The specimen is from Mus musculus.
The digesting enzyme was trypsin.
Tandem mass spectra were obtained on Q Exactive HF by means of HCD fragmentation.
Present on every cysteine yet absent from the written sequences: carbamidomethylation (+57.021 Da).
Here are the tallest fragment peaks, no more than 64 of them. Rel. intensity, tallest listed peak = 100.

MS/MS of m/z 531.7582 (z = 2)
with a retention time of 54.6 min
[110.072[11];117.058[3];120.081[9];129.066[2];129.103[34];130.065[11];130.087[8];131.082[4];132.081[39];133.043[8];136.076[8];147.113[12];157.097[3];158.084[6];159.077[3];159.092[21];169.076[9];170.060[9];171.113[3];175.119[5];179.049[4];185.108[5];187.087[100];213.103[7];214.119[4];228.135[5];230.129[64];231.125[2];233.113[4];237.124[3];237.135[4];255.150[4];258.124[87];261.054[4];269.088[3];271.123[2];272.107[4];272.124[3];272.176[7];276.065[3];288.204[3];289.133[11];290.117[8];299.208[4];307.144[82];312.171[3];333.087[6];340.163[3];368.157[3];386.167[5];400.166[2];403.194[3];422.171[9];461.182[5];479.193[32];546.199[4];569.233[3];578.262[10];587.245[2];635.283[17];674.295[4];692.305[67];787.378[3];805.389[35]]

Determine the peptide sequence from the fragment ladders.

Precursor: m/z 531.7582; charge: 2+; neutral mass: 1061.502 Da.

The y series goes from the C-terminus, and its starting value is water plus a proton (19.018):
y1 147.113: +128.095 = K
y2 307.144: +160.031 = C(+57.02)
y3 422.171: +115.027 = D
y4 479.193: +57.022 = G
y5 578.262: +99.069 = V
y6 635.283: +57.021 = G
y7 692.305: +57.022 = G
y8 805.389: +113.084 = L/I
The gap from the last y ion to the whole peptide (MH+) is 257.12, which corresponds to tentatively A + W, or E + K, or E + Q, order unknown

These singly charged ions give only part of the sequence: [257.12 Da]LGGVGDCK. L is written for L/I.

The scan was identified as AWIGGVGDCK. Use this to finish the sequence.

AW accounts for the 257.12 gap (calc. 257.116).
The whole peptide comes to 1061.496 Da, against 1061.502 measured.

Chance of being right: 0.99
Matched peaks: 129.103 -> y1-18, 130.087 -> y1-17, 133.043 -> Imm-C(cam), 147.113 -> y1, 157.097 -> int(GV), 159.092 -> Imm-W, 171.113 -> int(IG), 214.119 -> int(GGV), 228.135 -> int(IGG), 230.129 -> a2, 258.124 -> b2, 272.124 -> int(VGD), 276.065 -> int(DC), 289.133 -> y2-18, 290.117 -> y2-17, 307.144 -> y2, 333.087 -> int(GDC), 403.194 -> y8(2+), 422.171 -> y3, 461.182 -> y4-18, 479.193 -> y4, 578.262 -> y5, 635.283 -> y6, 674.295 -> y7-18, 692.305 -> y7, 787.378 -> y8-18, 805.389 -> y8